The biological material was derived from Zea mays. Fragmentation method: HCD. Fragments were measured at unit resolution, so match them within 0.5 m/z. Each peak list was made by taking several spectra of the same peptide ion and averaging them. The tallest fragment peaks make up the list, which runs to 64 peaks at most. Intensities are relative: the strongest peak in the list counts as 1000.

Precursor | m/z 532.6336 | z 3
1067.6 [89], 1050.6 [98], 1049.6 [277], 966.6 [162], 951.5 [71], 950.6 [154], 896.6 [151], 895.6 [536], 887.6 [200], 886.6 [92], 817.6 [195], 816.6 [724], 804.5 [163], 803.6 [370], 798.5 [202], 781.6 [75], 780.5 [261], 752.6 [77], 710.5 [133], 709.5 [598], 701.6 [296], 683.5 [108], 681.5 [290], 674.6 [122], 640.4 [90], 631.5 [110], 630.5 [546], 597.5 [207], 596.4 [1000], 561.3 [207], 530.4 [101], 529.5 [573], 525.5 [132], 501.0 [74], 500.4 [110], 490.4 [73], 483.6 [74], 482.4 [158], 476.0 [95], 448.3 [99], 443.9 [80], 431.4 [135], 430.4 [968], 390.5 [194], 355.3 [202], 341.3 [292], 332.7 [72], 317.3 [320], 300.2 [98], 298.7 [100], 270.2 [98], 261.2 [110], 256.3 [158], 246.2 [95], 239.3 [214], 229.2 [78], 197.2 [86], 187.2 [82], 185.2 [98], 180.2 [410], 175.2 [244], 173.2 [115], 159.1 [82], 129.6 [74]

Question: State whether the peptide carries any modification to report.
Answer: Modifications to report: none.

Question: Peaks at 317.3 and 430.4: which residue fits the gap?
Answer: Spacing 113.1 -> leucine or isoleucine (L/I), residue mass 113.1.

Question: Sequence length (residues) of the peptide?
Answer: It contains 15 residues.

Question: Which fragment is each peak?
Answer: 175.2 -> y1 | 229.2 -> y2-NH3 | 239.3 -> b2-NH3 | 246.2 -> y2 | 256.3 -> b2 | 298.7 -> b5++ | 317.3 -> y3 | 355.3 -> b6++ | 430.4 -> y4 | 431.4 -> y4 isotope | 448.3 -> b8++ | 482.4 -> b4 | 501.0 -> y10++ | 525.5 -> b10-H2O++ | 529.5 -> y5 | 530.4 -> y5 isotope | 596.4 -> b5 | 597.5 -> b5 isotope | 630.5 -> y6 | 631.5 -> y6 isotope | 640.4 -> b12++ | 681.5 -> a6 | 683.5 -> y7-H2O | 701.6 -> y7 | 709.5 -> b6 | 710.5 -> b6 isotope | 752.6 -> a7 | 780.5 -> b7 | 781.6 -> b7 isotope | 798.5 -> y8-H2O | 816.6 -> y8 | 817.6 -> y8 isotope | 887.6 -> y9 | 895.6 -> b8 | 896.6 -> b8 isotope | 966.6 -> b9 | 1067.6 -> b10

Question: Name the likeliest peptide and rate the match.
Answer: VRPENLADATVLAAR (99%)